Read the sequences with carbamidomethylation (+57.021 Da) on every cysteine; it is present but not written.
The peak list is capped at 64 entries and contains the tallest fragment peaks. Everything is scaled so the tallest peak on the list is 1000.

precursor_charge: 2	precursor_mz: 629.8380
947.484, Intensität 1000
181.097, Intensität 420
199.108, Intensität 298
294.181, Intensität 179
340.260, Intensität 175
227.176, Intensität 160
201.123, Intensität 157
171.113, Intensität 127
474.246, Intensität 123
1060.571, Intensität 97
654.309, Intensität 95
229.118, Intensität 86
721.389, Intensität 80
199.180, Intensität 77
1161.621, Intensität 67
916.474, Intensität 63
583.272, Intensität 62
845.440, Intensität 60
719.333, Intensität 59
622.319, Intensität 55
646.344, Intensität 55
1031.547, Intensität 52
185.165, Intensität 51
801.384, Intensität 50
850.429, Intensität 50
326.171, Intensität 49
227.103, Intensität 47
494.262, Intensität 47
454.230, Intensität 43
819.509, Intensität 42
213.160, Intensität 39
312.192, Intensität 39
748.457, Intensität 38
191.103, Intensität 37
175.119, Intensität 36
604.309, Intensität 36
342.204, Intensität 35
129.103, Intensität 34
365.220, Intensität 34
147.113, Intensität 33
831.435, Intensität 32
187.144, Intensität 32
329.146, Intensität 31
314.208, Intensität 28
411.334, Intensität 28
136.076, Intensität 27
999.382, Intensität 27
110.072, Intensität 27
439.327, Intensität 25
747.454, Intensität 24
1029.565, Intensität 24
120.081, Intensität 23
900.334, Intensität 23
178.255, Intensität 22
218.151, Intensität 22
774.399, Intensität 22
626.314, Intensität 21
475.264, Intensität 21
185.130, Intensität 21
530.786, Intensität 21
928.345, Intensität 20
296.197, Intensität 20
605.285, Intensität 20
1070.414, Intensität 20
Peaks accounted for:
y8	947.484
b2-H2O	181.097
b2	199.108
y2	294.181
internal EV-CO	201.123
a2	171.113
y8^2	474.246
y9	1060.571
internal PEVQEA	654.309
internal EV	229.118
y6	721.389
y10	1161.621
internal PEVQE	583.272
y5	622.319
y7	850.429
internal PEV	326.171
internal PE	227.103
y4	494.262
internal PEVQ	454.230
b3	312.192
y5-H2O	604.309
y1-H2O	129.103
y3	365.220
y1	147.113
internal QEA	329.146
immonium F	120.081
y9^2	530.786
Candidate: PTIPEVQEAFK
Assignment confidence: 99%
Theoretical neutral mass: 1257.6605 Da
Precursor error: +0.7 ppm
Intensity explained: 68%
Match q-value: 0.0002
Neutral mass: 1257.661 Da
Termini: one end was not made by the enzyme
Order taken from the database: none

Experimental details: The sample material stems from Moorella thermoacetica ATCC 39073. Proteins extracted with 1% SDS and 8 M urea, sonicated, trypsin digested, C18 spin column cleanup; EASY-nano-LC 1200 coupled to Orbitrap Fusion Lumos, DDA, label-free. Sample conditions: strain: ATCC 39073. The peptides come from proteins digested with trypsin. Run on Orbitrap Fusion Lumos, fragmented with HCD.